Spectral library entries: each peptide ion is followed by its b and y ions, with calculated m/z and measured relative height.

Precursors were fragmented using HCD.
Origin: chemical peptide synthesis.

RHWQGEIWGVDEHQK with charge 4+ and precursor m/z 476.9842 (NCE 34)
<peaks>
147.1128 = 14 <y1>
147.5873 = 4 <b2^2>
206.6188 = 3 <y3^2>
240.6269 = 9 <b3^2>
271.1401 = 2 <y4^2>
275.1714 = 17 <y2>
294.1673 = 56 <b2>
304.6562 = 23 <b4^2>
328.6536 = 9 <y5^2>
333.1670 = 33 <b5^2>
365.1824 = 4 <b8^3>
378.1878 = 6 <y6^2>
384.1895 = 14 <b9^3>
397.6883 = 97 <b6^2>
406.6985 = 7 <y7^2>
412.2303 = 34 <y3>
454.2303 = 17 <b7^2>
480.2466 = 27 <b3>
499.7382 = 5 <y8^2>
541.2729 = 24 <y4>
547.2700 = 6 <b8^2>
575.7807 = 72 <b9^2>
608.3052 = 17 <b4>
649.3122 = 1 <y11^2>
656.2998 = 80 <y5>
665.3267 = 15 <b5>
755.3682 = 16 <y6>
794.3693 = 100 <b6>
812.3897 = 53 <y7>
907.4533 = 29 <b7>
998.4690 = 13 <y8>
1150.5541 = 5 <b9>
</peaks>

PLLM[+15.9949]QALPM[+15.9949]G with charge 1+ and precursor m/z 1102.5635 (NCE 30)
<peaks>
211.1441 = 11 <b2>
320.1275 = 39 <y3>
324.2282 = 22 <b3>
433.2115 = 8 <y4>
471.2636 = 37 <b4>
599.3221 = 29 <b5>
670.3593 = 100 <b6>
783.4433 = 55 <b7>
880.4961 = 2 <b8>
</peaks>

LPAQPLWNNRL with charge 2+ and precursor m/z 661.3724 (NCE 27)
<peaks>
211.1441 = 18 <b2>
282.1812 = 13 <b3>
288.2030 = 1 <y2>
402.2459 = 3 <y3>
410.2398 = 46 <b4>
456.7561 = 13 <y7^2>
507.2926 = 3 <b5>
516.2889 = 9 <y4>
520.7855 = 5 <y8^2>
595.8251 = 3 <b10^2>
604.8304 = 63 <y10^2>
620.3766 = 3 <b6>
702.3682 = 11 <y5>
806.4559 = 1 <b7>
815.4523 = 5 <y6>
912.5050 = 100 <y7>
1040.5636 = 8 <y8>
1111.6007 = 17 <y9>
1208.6534 = 3 <y10>
</peaks>

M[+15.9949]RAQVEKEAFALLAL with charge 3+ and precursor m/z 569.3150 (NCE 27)
<peaks>
132.1019 = 21 <y1>
203.1390 = 32 <y2>
304.1438 = 2 <b2>
316.2231 = 3 <y3>
375.1809 = 1 <b3>
494.7477 = 1 <b8^2>
503.2395 = 5 <b4>
530.2662 = 3 <b9^2>
602.3079 = 11 <b5>
603.8004 = 5 <b10^2>
639.3190 = 37 <b11^2>
695.8610 = 100 <b12^2>
731.3505 = 16 <b6>
752.4030 = 26 <b13^2>
787.9216 = 7 <b14^2>
859.4454 = 2 <b7>
988.4880 = 3 <b8>
1059.5251 = 2 <b9>
</peaks>

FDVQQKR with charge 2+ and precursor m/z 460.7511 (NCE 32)
<peaks>
175.1190 = 69 <y1>
263.1026 = 58 <b2>
280.1692 = 7 <y4^2>
303.2139 = 12 <y2>
329.7034 = 55 <y5^2>
362.1711 = 5 <b3>
387.2169 = 30 <y6^2>
431.2725 = 49 <y3>
559.3311 = 100 <y4>
658.3995 = 67 <y5>
773.4265 = 71 <y6>
</peaks>

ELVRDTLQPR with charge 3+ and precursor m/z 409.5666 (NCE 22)
<peaks>
136.5895 = 5 <y2^2>
175.1190 = 8 <y1>
200.6188 = 2 <y3^2>
243.1339 = 2 <b2>
257.1608 = 5 <y4^2>
272.1717 = 83 <y2>
365.1981 = 1 <y6^2>
400.2303 = 100 <y3>
443.2487 = 35 <y7^2>
492.7829 = 49 <y8^2>
513.3143 = 32 <y4>
549.3250 = 7 <y9^2>
614.3621 = 2 <y5>
714.3781 = 4 <b6>
729.3890 = 2 <y6>
827.4622 = 3 <b7>
</peaks>

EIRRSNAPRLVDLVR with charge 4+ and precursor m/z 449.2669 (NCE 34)
<peaks>
175.1190 = 65 <y1>
274.1874 = 24 <y2>
278.1717 = 6 <b4^2>
360.8722 = 18 <b9^3>
387.2714 = 59 <y3>
399.2350 = 12 <b3>
414.2278 = 18 <b7^2>
465.9442 = 12 <y12^3>
469.9320 = 100 <b12^3>
484.3060 = 53 <y8^2>
502.2984 = 53 <y4>
507.6267 = 18 <b13^3>
519.8246 = 18 <y9^2>
540.6495 = 12 <b14^3>
576.8460 = 6 <y10^2>
601.3668 = 12 <y5>
714.4509 = 6 <y6>
</peaks>

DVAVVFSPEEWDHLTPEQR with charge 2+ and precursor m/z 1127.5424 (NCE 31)
<peaks>
175.1190 = 5 <y1>
215.1026 = 31 <b2>
286.1397 = 100 <b3>
303.1775 = 15 <y2>
385.2082 = 72 <b4>
484.2766 = 21 <b5>
529.2729 = 48 <y4>
630.3206 = 26 <y5>
631.3450 = 7 <b6>
655.8098 = 3 <y10^2>
718.3770 = 3 <b7>
720.3311 = 2 <y11^2>
743.4046 = 11 <y6>
768.8575 = 23 <y12^2>
812.3735 = 15 <y13^2>
812.8857 = 10 <b14^2>
880.4636 = 40 <y7>
885.9077 = 13 <y14^2>
935.4420 = 10 <y15^2>
984.9761 = 5 <y16^2>
995.4905 = 10 <y8>
1020.4947 = 4 <y17^2>
1070.0289 = 1 <y18^2>
1181.5698 = 11 <y9>
1310.6124 = 7 <y10>
1439.6550 = 4 <y11>
1511.6802 = 5 <b13>
1536.7078 = 49 <y12>
1623.7397 = 29 <y13>
1624.7642 = 21 <b14>
1725.8119 = 4 <b15>
1770.8082 = 32 <y14>
1869.8766 = 12 <y15>
1968.9451 = 2 <y16>
</peaks>